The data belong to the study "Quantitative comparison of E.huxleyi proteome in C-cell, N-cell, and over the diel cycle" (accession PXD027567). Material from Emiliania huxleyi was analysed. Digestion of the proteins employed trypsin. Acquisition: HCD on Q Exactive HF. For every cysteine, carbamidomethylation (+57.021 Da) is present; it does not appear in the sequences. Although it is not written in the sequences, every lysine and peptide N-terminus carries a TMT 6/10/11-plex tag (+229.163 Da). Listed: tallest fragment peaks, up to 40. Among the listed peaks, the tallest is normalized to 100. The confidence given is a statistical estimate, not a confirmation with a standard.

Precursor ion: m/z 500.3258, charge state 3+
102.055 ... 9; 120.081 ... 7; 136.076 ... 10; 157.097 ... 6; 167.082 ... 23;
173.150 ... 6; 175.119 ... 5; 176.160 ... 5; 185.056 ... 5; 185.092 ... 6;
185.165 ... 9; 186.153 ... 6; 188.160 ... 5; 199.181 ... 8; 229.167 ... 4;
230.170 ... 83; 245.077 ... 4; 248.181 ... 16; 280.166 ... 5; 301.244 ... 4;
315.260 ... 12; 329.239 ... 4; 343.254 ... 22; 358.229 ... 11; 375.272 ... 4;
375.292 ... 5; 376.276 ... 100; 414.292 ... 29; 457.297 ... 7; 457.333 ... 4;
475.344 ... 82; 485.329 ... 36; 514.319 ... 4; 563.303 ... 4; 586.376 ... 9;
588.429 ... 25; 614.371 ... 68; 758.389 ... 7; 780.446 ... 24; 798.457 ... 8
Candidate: IAAEPSLLVK - 0.99
Modified residues: only the fixed ones | Theoretical neutral mass: 1497.9536 Da | Mass error: +1.3 ppm | Share of listed intensity explained: 79% | Bonds covered: 8 of 9 | Protein's organism: Emiliania huxleyi | Measured neutral mass: 1497.956 Da | Residues whose order the peaks leave open: P5-S6
Peak identities: 376.276: y1, 475.344: y2, 588.429: y3, 343.254: b1, 414.292: b2, 485.329: b3, 614.371: b4, 798.457: b6, 780.446: b6-H2O, 315.260: a1, 457.333: a3, 586.376: a4, 157.097: internal PS-CO, 167.082: internal PS-H2O, 185.092: internal PS, 102.055: imm E, 230.170: intact tag